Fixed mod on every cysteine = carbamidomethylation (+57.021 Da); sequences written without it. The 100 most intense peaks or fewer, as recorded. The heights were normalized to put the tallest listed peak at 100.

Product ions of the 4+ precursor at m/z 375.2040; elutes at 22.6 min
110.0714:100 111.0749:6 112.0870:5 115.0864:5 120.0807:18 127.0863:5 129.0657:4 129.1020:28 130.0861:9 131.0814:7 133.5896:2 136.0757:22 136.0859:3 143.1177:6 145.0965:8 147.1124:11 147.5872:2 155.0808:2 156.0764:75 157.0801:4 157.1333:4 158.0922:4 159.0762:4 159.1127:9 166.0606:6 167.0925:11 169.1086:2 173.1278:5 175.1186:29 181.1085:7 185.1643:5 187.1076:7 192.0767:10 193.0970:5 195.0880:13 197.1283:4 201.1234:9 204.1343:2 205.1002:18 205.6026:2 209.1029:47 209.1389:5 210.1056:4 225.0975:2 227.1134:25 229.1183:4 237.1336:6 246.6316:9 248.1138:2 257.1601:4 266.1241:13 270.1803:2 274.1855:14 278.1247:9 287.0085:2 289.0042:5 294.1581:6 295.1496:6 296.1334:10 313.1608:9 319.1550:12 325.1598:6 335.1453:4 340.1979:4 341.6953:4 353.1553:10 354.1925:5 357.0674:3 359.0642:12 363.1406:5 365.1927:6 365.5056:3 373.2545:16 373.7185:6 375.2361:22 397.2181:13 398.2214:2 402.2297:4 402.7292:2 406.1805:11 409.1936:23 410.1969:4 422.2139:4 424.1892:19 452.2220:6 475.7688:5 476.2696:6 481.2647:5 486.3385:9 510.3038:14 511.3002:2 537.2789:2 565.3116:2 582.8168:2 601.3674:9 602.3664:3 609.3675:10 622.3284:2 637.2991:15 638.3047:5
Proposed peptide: AHSQLSAGHVIGIAH 99%
Molecular formula: C65H104N22O19
Calculated monoisotopic mass: 1496.7848 Da
Mass error: +1.4 ppm
Intensity explained: 43%
Backbone bonds with an ion: 11 of 14
Protein: Glutamine--fructose-6-phosphate aminotransferase [isomerizing] (GFA1, B7G6T5)
Species: Phaeodactylum tricornutum
Observed mass: 1496.787 Da
Order not fixed by the main ion series: A1-H2, S6-A7, G8-H9
Peak labels: 110.0714 -> immonium H, 111.0749 -> immonium H isotope, 156.0764 -> y1+, 157.0801 -> y1+ isotope, 181.1085 -> a2+, 209.1029 -> b2+, 210.1056 -> b2+ isotope, 227.1134 -> y2+, 266.1241 -> int. AGH, 270.1803 -> int. VIG, 278.1247 -> b3-H2O+, 294.1581 -> int. GHV, 296.1334 -> b3+, 335.1453 -> int. HSQ-H2O, 340.1979 -> y3+, 353.1553 -> int. HSQ, 365.1927 -> int. AGHV, 397.2181 -> y4+, 398.2214 -> y4+ isotope, 402.2297 -> y8++, 402.7292 -> y8++ isotope, 406.1805 -> b4-H2O+, 424.1892 -> b4+, 481.2647 -> y10++, 510.3038 -> y5+, 537.2789 -> b5+, 609.3675 -> y6+

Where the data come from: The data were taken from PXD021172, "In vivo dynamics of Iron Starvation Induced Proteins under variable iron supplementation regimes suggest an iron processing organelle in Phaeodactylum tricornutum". The sample originates from Phaeodactylum tricornutum. Sample details: material: cells. The protein sample was treated with trypsin for digestion. Instrument used: Q Exactive Plus.